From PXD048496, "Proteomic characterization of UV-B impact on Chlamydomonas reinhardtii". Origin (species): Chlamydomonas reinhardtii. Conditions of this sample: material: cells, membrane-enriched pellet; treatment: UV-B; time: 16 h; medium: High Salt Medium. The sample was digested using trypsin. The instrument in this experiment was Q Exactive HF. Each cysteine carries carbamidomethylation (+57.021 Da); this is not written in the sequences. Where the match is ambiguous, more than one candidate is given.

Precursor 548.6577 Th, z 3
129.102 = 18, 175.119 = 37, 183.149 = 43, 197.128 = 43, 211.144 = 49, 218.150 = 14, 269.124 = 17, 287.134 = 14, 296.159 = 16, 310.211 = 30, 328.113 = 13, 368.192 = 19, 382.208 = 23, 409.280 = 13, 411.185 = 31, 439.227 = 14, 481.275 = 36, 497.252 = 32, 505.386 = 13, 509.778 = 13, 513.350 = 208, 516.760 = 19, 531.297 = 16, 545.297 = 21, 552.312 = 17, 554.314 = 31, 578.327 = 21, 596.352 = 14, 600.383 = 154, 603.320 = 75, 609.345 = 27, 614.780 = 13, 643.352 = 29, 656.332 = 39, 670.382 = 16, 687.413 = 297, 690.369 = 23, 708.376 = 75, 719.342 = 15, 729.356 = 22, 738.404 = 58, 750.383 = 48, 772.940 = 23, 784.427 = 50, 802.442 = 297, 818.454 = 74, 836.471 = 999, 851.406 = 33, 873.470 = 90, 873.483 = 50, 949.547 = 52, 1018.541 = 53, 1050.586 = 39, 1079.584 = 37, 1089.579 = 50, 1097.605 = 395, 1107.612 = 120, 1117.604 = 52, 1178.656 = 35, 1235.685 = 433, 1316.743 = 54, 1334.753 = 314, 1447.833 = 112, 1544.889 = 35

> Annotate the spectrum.
836.47 [y7] | 1235.69 [y12] | 1334.75 [y13] | 1107.61 [y10] | 1447.83 [y14] | 818.45 [y7-H2O] | 1316.74 [y13-H2O] | 949.55 [y8] | 211.14 [int(PL)] | 183.15 [int(PL-CO)] | 197.13 [b2] | 1050.59 [y9] | 1544.89 [y15] | 1178.66 [y11] | 554.31 [y10 2+] | 310.21 [b3] | 609.35 [y12-H2O 2+] | 690.37 [int(PHRVEA)] | 772.94 [y15 2+] | 129.10 [y1-H2O] | 287.13 [int(GAGT)] | 218.15 [y2] | 409.28 [b4]

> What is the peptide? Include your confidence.
VPLVGAGTIPHRVEAK
ID confidence: almost certain, 99%
Next best: none close